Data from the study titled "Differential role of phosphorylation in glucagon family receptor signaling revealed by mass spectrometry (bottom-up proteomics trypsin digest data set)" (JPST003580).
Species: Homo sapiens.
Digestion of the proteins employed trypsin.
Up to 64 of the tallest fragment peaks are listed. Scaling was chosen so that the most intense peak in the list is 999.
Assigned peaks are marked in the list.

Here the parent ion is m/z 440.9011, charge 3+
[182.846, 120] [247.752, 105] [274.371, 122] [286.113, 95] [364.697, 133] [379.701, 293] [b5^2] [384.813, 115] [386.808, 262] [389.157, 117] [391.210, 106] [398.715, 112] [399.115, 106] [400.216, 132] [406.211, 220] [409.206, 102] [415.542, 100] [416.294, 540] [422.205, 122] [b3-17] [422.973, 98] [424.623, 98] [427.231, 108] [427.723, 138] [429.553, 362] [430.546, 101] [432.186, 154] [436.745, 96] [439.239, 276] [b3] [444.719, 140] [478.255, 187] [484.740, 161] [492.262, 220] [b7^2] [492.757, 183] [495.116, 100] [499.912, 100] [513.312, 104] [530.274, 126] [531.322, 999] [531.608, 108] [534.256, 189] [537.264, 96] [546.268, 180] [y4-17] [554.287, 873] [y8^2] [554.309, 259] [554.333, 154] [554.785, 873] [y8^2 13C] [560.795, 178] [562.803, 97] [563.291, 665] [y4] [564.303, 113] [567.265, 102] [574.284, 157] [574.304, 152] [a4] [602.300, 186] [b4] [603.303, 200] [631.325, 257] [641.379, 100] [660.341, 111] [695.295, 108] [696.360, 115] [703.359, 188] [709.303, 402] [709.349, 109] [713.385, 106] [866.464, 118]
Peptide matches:
- [+57.0215]-RPQYRPQYR (confidence 85%)
Molecular formula: C58H89N21O15
Theoretical neutral mass: 1319.6847 Da
Mass error: -2.4 ppm
Explained intensity: 30%
Backbone bonds with an ion: 5 of 8
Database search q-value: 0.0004
Taxon: Homo sapiens
Neutral mass: 1319.681 Da
Residues whose order the peaks leave open: P2-Q3, P6-Q7, Y8-R9